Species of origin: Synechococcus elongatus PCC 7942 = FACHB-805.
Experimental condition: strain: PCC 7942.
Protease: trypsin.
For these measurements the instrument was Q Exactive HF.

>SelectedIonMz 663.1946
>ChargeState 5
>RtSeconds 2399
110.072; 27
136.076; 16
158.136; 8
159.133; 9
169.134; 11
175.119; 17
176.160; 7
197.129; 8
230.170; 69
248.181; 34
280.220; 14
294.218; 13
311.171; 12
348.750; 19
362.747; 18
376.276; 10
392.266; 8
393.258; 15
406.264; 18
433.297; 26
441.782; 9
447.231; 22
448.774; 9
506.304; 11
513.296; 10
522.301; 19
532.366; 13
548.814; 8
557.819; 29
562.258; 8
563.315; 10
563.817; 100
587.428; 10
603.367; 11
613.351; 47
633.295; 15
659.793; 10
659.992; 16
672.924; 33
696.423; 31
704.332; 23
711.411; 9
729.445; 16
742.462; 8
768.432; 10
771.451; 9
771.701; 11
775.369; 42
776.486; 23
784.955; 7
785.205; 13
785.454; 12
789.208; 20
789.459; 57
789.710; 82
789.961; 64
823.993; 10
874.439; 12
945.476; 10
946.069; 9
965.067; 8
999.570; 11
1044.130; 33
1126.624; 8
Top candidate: (+229.16)-K(+229.16)HSAEDVPVNIYRPNK(+229.16)PFVGK(+229.16)
Probability correct: 99%
Mods: a TMT 6/10/11-plex tag on the N-terminus, a TMT 6/10/11-plex tag on K1, a TMT 6/10/11-plex tag on K16 and a TMT 6/10/11-plex tag on K21
Elemental formula: C141[13C]16H251N35[15N]4O38
Calculated mass: 3310.9325 Da
Bonds covered: 14 of 20
Protein match: Ferredoxin--NADP reductase (Synpcc7942_0978, Q31PL1)
Protein positions: 105-125
Taxon: Synechococcus elongatus
Neutral mass: 3310.937 Da
Residues the ladder does not order: P8-V9, I11-R13, P14-K16, P17-F18
Fragment matches:
| m/z | ion |
|---|---|
| 110.072 | immonium H |
| 136.076 | immonium Y |
| 169.134 | VP-CO internal |
| 197.129 | VP internal |
| 230.170 | whole tag |
| 294.218 | b1 2+ |
| 311.171 | PVN internal |
| 362.747 | b2 2+ |
| 376.276 | y1 |
| 406.264 | b3 2+ |
| 433.297 | y2 |
| 441.782 | b4 2+ |
| 506.304 | b5 2+ |
| 532.366 | y3 |
| 563.817 | b6 2+ |
| 587.428 | b1 |
| 613.351 | b7 2+ |
| 659.793 | precursor-NH3 5+ |
| 659.992 | precursor-NH3 5+ isotope |
| 672.924 | y8 2+ |
| 696.423 | y14 3+ |
| 711.411 | b9 2+ |
| 729.445 | y15 3+ |
| 742.462 | y9-NH3 2+ |
| 768.432 | b10 2+ |
| 776.486 | y5 |
| 823.993 | y10-NH3 2+ |
| 946.069 | y12 2+ |
| 1044.130 | y14 2+ |
| 1126.624 | b6 |